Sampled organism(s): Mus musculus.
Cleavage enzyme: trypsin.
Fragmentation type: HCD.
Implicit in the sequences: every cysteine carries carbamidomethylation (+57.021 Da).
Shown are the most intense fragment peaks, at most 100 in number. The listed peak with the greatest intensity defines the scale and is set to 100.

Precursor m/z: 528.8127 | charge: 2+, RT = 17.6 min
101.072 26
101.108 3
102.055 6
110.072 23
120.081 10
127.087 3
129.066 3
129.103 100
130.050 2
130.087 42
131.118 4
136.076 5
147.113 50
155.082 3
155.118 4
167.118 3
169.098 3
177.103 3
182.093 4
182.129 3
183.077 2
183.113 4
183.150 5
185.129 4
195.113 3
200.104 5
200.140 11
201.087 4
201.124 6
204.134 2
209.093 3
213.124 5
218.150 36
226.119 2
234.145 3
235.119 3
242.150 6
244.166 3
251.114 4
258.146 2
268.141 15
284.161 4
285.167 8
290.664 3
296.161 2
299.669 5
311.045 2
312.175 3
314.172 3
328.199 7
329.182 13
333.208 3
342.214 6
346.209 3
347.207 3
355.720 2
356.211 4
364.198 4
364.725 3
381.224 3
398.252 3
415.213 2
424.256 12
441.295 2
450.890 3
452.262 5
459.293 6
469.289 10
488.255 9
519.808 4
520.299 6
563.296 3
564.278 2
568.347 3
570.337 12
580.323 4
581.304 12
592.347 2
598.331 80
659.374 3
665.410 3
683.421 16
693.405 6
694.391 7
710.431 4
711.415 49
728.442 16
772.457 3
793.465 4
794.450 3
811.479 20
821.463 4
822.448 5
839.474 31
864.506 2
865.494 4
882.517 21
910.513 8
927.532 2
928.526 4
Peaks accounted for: a1 at 101.072 | imm K at 101.108 | imm E at 102.055 | y1-H2O at 129.103 | y1-NH3 at 130.087 | y1 at 147.113 | internal-AE-H2O at 183.077 | internal-LA at 185.129 | internal-QA at 200.104 | y2-H2O at 200.140 | internal-AE at 201.087 | y2-NH3 at 201.124 | y2 at 218.150 | internal-LQ at 242.150 | b2-NH3 at 268.141 | b2 at 285.167 | b5-H2O^2+ at 290.664 | internal-LAE-H2O at 296.161 | b5^2+ at 299.669 | internal-LAE at 314.172 | y3-H2O at 328.199 | y3-NH3 at 329.182 | y3 at 346.209 | b6-H2O^2+ at 347.207 | b6^2+ at 356.211 | b3-NH3 at 381.224 | b3 at 398.252 | a4 at 441.295 | b4-NH3 at 452.262 | y4 at 459.293 | b4 at 469.289 | prec-H2O^2+ at 519.808 | prec-NH3^2+ at 520.299 | a5 at 570.337 | b5-H2O at 580.323 | b5-NH3 at 581.304 | b5 at 598.331 | y6 at 659.374 | a6 at 683.421 | b6-H2O at 693.405 | b6-NH3 at 694.391 | b6 at 711.415 | y7 at 772.457 | a7 at 811.479 | b7-H2O at 821.463 | b7-NH3 at 822.448 | b7 at 839.474 | a8 at 882.517 | b8 at 910.513
Rank 1: QRLAELQAK (confidence 99%)
PTMs: none; Chemical formula: C45H81N15O14; Cleavages seen: 7 of 8; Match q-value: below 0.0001; From protein: Programmed cell death protein 5 (Pdcd5, P56812); Taxon: Mus musculus; Measured neutral mass: 1055.611 Da; Order not fixed by the main ion series: Q1-R2